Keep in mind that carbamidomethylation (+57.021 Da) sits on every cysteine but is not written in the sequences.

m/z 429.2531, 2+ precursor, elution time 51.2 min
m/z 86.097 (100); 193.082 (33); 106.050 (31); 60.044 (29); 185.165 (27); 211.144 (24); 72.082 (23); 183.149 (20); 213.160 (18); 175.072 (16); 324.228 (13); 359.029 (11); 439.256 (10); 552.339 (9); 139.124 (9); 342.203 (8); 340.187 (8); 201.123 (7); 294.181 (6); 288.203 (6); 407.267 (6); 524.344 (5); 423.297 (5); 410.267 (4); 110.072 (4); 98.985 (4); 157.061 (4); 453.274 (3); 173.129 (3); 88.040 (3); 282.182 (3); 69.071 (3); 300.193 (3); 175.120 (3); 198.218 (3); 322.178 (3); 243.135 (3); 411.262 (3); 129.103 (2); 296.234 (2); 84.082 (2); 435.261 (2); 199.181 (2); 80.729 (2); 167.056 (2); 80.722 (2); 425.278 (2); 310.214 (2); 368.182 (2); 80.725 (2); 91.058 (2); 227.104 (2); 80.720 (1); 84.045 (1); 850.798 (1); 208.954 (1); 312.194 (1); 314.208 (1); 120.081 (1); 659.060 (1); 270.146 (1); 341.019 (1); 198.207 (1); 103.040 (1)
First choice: VIEPIISS (prob. 0.99)
PTMs: none | Monoisotopic mass: 856.4906 Da | Mass error: +1.2 ppm | Matched intensity: 78% | Bonds covered: 6 of 7 | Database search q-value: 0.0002 | Order taken from the database: V1-I2
Ion assignments:
106.050,y1+
193.082,y2+
213.160,b2+
342.203,b3+
439.256,b4+
552.339,b5+
88.040,y1-H2O+
175.072,y2-H2O+
185.165,a2+
314.208,a3+
411.262,a4+
524.344,a5+
173.129,int. IS-CO
183.149,int. PI-CO
201.123,int. IS
211.144,int. PI
227.104,int. EP
243.135,int. IE
322.178,int. IEP-H2O
324.228,int. PII
340.187,int. IEP
453.274,int. IEPI
60.044,immonium S
72.082,immonium V
84.045,immonium E-H2O
86.097,immonium L/I

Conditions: Species of origin: Schistosoma mansoni. Recorded for this sample: material: esophageal fragment; time: adult, 45 days after mouse infection. Enzyme: trypsin.